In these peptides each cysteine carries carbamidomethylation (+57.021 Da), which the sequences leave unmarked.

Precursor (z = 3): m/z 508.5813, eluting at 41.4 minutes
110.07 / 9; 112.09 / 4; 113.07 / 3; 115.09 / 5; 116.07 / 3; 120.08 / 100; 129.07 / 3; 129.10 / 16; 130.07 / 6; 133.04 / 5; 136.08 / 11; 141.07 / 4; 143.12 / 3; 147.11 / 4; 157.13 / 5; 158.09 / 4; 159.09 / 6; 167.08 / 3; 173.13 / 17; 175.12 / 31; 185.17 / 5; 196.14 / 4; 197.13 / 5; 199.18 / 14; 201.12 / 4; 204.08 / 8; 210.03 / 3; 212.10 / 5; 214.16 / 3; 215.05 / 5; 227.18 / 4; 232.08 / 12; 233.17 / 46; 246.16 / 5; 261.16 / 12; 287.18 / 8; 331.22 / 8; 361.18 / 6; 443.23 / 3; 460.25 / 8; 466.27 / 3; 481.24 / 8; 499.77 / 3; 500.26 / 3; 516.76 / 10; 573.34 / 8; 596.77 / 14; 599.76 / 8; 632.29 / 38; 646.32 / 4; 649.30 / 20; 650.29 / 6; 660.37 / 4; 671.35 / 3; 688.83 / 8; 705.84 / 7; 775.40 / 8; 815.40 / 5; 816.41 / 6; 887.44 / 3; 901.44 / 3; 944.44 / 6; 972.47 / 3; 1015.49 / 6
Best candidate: FLACAGSEDLERR
ID confidence: 0.99
PTMs: only the fixed ones
Precursor mass error: +1.5 ppm
Matched intensity: 58%
Cleavages seen: 8 of 12
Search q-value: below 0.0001
Source protein: Myosin F (BN1205_029490, B9QML2)
Protein positions: 218-230
Neutral mass: 1522.722 Da
Interpreted peaks:
110.07 / 9 ?; 112.09 / 4 Imm-R-NH3; 113.07 / 3 ?; 115.09 / 5 ?; 116.07 / 3 ?; 120.08 / 100 Imm-F; 129.07 / 3 int. AG; 129.10 / 16 ?; 130.07 / 6 ?; 133.04 / 5 Imm-C(cam); 136.08 / 11 ?; 141.07 / 4 ?; 143.12 / 3 ?; 147.11 / 4 ?; 157.13 / 5 ?; 158.09 / 4 y1-NH3; 159.09 / 6 ?; 167.08 / 3 ?; 173.13 / 17 ?; 175.12 / 31 y1; 185.17 / 5 ?; 196.14 / 4 ?; 197.13 / 5 ?; 199.18 / 14 ?; 201.12 / 4 ?; 204.08 / 8 int. AC-CO; 210.03 / 3 ?; 212.10 / 5 ?; 214.16 / 3 ?; 215.05 / 5 ?; 227.18 / 4 ?; 232.08 / 12 int. AC; 233.17 / 46 a2; 246.16 / 5 ?; 261.16 / 12 b2; 287.18 / 8 y4^2; 331.22 / 8 y2; 361.18 / 6 ?; 443.23 / 3 y3-NH3; 460.25 / 8 ?; 466.27 / 3 ?; 481.24 / 8 y8^2; 499.77 / 3 ?; 500.26 / 3 ?; 516.76 / 10 y9^2; 573.34 / 8 y4; 596.77 / 14 y10^2; 599.76 / 8 ?; 632.29 / 38 y11^2; 646.32 / 4 ?; 649.30 / 20 ?; 650.29 / 6 ?; 660.37 / 4 ?; 671.35 / 3 y5-NH3; 688.83 / 8 y12^2; 705.84 / 7 ?; 775.40 / 8 ?; 815.40 / 5 ?; 816.41 / 6 ?; 887.44 / 3 ?; 901.44 / 3 ?; 944.44 / 6 y8-NH3; 972.47 / 3 ?; 1015.49 / 6 y9-NH3

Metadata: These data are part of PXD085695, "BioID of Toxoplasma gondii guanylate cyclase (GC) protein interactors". The sample under study is from Toxoplasma gondii RH. Experimental condition: strain: RH; material: tachyzoites (purified from human foreskin fibroblasts); treatment: biotin 160 µM; time: 18 h; medium: D10 medium on human foreskin fibroblasts; extract: streptavidin pull-down of biotinylated proteins, on-bead trypsin digest. The sample was digested using trypsin. Instrument: Q Exactive.